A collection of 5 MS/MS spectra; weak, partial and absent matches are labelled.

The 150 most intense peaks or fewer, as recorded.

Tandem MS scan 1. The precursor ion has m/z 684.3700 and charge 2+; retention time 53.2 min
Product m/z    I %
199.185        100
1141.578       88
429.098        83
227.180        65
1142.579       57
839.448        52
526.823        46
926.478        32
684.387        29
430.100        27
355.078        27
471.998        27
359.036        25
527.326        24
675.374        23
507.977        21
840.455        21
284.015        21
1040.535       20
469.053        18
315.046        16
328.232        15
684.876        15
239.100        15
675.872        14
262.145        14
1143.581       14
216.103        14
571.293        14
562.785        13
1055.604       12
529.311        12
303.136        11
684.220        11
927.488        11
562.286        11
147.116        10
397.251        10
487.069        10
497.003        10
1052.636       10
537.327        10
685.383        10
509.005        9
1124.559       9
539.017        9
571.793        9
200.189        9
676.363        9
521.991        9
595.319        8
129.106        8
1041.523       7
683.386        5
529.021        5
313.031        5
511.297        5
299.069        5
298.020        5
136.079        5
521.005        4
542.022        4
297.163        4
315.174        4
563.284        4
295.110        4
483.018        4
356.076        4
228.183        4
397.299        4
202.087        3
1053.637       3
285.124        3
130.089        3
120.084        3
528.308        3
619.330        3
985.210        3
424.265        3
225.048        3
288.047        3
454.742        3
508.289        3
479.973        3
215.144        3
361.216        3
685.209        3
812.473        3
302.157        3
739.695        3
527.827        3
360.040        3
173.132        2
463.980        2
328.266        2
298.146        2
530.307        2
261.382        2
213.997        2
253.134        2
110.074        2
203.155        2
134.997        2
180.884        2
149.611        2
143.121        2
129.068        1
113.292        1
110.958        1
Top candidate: LITNSPFSFVDK (confidence 0.60)
Identified fragments: 120.084 immonium F | 511.297 b5-H2O | 595.319 y5 | 926.478 y8 | 927.488 y8 iso1

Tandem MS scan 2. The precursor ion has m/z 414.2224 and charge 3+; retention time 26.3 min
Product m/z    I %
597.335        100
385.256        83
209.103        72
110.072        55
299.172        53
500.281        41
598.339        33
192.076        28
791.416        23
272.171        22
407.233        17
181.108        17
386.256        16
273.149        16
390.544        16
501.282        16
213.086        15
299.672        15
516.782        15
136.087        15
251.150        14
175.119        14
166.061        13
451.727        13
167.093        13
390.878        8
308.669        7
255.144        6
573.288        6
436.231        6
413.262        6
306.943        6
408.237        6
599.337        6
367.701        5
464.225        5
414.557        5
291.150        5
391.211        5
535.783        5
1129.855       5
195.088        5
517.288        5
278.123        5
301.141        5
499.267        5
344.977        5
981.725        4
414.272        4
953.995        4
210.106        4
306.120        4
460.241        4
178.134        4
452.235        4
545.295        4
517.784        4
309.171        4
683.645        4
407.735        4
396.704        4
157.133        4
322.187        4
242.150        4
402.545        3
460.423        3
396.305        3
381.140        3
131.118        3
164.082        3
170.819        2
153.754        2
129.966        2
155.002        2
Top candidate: AHLQGHPDLPR (confidence 0.99)
Calculated monoisotopic mass: 1239.6473 Da
From protein: Alpha-sarcoglycan (SGCA, Q16586)
Identified fragments: 110.072 immonium H | 167.093 int GH-CO | 175.119 y1 | 181.108 a2 | 195.088 int GH | 209.103 b2 | 210.106 b2 iso1 | 213.086 int PD | 242.150 int LQ | 251.150 int HL | 255.144 y2-NH3 | 272.171 y2 | 299.172 y5(2+) | 299.672 y5(2+) iso1 | 322.187 b3 | 367.701 y6(2+) | 385.256 y3 | 386.256 y3 iso1 | 390.544 y10(3+) | 390.878 y10(3+) iso1 | 391.211 y10(3+) iso2 | 436.231 int HLQG | 451.727 y8-NH3(2+) | 460.241 y8(2+) | 500.281 y4 | 501.282 y4 iso1 | 516.782 y9(2+) | 517.288 y9(2+) iso1 | 597.335 y5 | 598.339 y5 iso1 | 599.337 y5 iso2 | 791.416 y7

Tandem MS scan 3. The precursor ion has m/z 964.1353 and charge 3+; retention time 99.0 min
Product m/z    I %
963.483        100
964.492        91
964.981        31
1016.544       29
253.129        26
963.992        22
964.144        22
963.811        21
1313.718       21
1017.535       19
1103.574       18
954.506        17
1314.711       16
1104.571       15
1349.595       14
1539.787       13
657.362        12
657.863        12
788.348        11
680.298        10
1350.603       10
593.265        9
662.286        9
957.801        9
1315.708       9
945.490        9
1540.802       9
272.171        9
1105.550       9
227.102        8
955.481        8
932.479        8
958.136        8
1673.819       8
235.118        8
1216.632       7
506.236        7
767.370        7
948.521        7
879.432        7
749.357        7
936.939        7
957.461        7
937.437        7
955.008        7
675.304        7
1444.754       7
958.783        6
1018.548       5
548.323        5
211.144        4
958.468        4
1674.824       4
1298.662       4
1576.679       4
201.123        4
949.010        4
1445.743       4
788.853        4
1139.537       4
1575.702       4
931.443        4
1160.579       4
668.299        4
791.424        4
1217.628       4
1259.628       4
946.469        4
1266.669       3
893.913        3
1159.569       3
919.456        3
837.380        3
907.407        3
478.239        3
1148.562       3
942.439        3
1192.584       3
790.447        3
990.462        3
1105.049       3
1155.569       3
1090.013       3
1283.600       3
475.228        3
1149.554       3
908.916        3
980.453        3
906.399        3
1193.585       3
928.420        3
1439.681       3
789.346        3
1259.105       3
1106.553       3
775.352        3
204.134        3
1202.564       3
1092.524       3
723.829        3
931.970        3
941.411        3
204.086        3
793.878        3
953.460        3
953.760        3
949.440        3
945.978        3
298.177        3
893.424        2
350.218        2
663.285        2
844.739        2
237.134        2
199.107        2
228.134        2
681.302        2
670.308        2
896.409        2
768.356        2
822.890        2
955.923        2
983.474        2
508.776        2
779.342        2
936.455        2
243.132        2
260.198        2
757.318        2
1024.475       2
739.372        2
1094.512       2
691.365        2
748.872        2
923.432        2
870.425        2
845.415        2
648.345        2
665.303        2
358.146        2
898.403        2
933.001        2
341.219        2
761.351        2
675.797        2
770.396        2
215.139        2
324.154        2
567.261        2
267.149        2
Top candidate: (ac)-LQSHSSPEGKEEPEPLSPELEYIPR (confidence 0.90)
Calculated monoisotopic mass: 2889.4032 Da
From protein: Probable thioesterase PNKD (PNKD, Q8N490)
Identified fragments: 272.171 y2 | 298.177 int PLS | 324.154 int PEP | 508.776 y8(2+) | 548.323 y4 | 648.345 y11-H2O(2+) | 657.362 y11(2+) | 657.863 y11(2+) iso1 | 665.303 b6-NH3 | 670.308 int PEGKEE | 761.351 b7-H2O | 770.396 y13(2+) | 790.447 y6 | 954.506 y16-H2O(2+) | 955.008 y16-H2O(2+) iso1 | 964.144 precursor(3+) | 1016.544 y8 | 1103.574 y9 | 1104.571 y9 iso1 | 1105.049 y19(2+) | 1148.562 y20(2+) | 1313.718 y11 | 1314.711 y11 iso1 | 1315.708 y11 iso2 | 1539.787 y13 | 1540.802 y13 iso1

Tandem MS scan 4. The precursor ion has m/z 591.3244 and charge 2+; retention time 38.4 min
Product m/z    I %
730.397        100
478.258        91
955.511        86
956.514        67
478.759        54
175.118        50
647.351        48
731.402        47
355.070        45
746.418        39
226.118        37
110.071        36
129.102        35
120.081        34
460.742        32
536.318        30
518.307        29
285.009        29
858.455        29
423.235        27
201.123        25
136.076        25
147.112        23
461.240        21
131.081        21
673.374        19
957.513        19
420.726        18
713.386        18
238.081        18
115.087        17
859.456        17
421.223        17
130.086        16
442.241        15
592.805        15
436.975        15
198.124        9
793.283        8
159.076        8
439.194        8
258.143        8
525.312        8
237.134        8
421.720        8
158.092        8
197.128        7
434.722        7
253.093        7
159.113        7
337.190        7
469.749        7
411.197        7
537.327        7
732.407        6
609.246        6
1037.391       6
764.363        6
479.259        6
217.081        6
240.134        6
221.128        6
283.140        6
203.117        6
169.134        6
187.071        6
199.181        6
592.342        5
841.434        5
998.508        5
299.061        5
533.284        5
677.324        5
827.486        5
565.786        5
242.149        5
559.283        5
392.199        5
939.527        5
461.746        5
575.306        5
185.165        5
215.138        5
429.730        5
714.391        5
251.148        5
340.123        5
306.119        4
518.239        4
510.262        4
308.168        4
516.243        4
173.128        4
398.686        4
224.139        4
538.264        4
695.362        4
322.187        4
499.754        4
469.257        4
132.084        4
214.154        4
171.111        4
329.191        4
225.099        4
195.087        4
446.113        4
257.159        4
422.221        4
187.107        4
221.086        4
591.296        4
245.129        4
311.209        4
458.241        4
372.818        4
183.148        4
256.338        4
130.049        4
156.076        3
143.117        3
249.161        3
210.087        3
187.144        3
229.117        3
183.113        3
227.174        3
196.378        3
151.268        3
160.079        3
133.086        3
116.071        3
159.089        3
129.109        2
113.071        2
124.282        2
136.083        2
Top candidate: (ac)-ALPQGHLTFR (confidence 0.99)
Calculated monoisotopic mass: 1180.6353 Da
Identified fragments: 110.071 immonium H | 120.081 immonium F | 158.092 y1-NH3 | 175.118 y1 | 187.144 int LT-CO | 195.087 int GH | 197.128 int LT-H2O | 198.124 int PQ-CO | 215.138 int LT | 226.118 int PQ | 251.148 int HL | 283.140 int PQG | 322.187 y2 | 337.190 y5(2+) | 420.726 y7-H2O(2+) | 421.223 y7-H2O(2+) iso1 | 423.235 y3 | 429.730 y7(2+) | 469.257 y8-H2O(2+) | 469.749 y8-NH3(2+) | 478.258 y8(2+) | 478.759 y8(2+) iso1 | 479.259 y8(2+) iso2 | 518.307 y4-H2O | 533.284 int PQGHL | 536.318 y4 | 673.374 y5 | 730.397 y6 | 731.402 y6 iso1 | 732.407 y6 iso2 | 841.434 y7-NH3 | 858.455 y7 | 859.456 y7 iso1 | 955.511 y8 | 956.514 y8 iso1 | 957.513 y8 iso2

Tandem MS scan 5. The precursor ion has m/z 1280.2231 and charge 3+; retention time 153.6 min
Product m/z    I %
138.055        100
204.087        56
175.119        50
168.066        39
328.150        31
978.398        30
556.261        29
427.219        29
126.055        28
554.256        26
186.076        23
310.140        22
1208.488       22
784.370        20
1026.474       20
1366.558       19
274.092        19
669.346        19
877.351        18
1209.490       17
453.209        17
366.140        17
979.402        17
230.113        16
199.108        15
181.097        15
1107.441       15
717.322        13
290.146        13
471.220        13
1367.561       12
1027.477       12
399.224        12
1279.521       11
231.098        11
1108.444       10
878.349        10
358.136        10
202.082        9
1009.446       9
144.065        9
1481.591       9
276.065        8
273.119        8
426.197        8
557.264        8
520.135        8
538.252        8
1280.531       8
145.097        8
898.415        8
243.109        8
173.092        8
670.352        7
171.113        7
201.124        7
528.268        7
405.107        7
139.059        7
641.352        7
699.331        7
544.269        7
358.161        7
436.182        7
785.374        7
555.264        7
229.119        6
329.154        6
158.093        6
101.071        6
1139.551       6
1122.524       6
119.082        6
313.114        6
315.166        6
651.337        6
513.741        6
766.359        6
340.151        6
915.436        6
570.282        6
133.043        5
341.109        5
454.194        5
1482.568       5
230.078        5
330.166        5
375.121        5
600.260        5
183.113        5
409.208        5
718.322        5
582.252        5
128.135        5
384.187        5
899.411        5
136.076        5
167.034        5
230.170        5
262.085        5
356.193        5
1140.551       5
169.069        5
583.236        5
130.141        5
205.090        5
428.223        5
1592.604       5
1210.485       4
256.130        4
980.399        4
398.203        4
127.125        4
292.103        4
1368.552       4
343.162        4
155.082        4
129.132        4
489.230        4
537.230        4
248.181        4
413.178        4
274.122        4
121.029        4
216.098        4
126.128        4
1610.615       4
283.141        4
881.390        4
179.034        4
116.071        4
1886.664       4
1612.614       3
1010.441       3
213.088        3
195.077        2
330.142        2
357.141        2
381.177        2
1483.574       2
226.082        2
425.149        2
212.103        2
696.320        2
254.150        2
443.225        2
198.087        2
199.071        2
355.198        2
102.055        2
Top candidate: PTEVELDNQIVTATQSNIC(cam)DEDSATETC(cam)YTYDR (confidence 0.99)
Calculated monoisotopic mass: 3837.6469 Da
From protein: Immunoglobulin J chain (JCHAIN, P01591)
Identified fragments: 101.071 immonium Q | 102.055 immonium E | 133.043 immonium C(cam) | 136.076 immonium Y | 145.097 int TA-CO | 155.082 int TA-H2O | 158.093 y1-NH3 | 171.113 a2 | 173.092 int TA | 175.119 y1 | 181.097 b2-H2O | 183.113 int VT-H2O | 198.087 int QS-H2O | 199.108 b2 | 201.124 int VT | 202.082 int SN | 212.103 int TQ-H2O | 213.088 int TE-H2O | 216.098 int QS | 229.119 int EV | 230.078 int DN | 230.113 int TQ | 231.098 int TE | 243.109 int NQ | 262.085 int TC(cam) | 273.119 y2-NH3 | 274.122 int IC(cam) | 276.065 int C(cam)D | 290.146 y2 | 310.140 b3-H2O | 315.166 int SNI | 328.150 b3 | 329.154 b3 iso1 | 330.142 int QSN | 330.166 int TEV | 340.151 int EVE-H2O | 343.162 int LDN | 356.193 int NQI | 358.136 int DNQ | 358.161 int EVE | 399.224 a4 | 405.107 int C(cam)DE | 409.208 b4-H2O | 425.149 int TC(cam)Y | 427.219 b4 | 428.223 b4 iso1 | 436.182 y3-NH3 | 443.225 int QSNI | 453.209 y3 | 471.220 int LDNQ | 520.135 int C(cam)DED | 528.268 a5 | 537.230 y4-NH3 | 538.252 b5-H2O | 554.256 y4 | 555.264 y4 iso1 | 556.261 b5 | 557.264 b5 iso1 | 641.352 a6 | 651.337 b6-H2O | 669.346 b6 | 670.352 b6 iso1 | 717.322 y5 | 718.322 y5 iso1 | 766.359 b7-H2O | 784.370 b7 | 785.374 b7 iso1 | 877.351 y6 | 878.349 y6 iso1 | 881.390 b8-NH3 | 898.415 b8 | 899.411 b8 iso1 | 978.398 y7 | 979.402 y7 iso1 | 980.399 y7 iso2 | 1009.446 b9-NH3 | 1010.441 b9-NH3 iso1 | 1026.474 b9 | 1027.477 b9 iso1 | 1107.441 y8 | 1108.444 y8 iso1 | 1122.524 b10-NH3 | 1139.551 b10 | 1140.551 b10 iso1 | 1208.488 y9 | 1209.490 y9 iso1 | 1210.485 y9 iso2 | 1366.558 y11 | 1367.561 y11 iso1 | 1481.591 y12 | 1592.604 y13-H2O | 1610.615 y13

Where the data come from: organism=Homo sapiens. Fragmentation = HCD.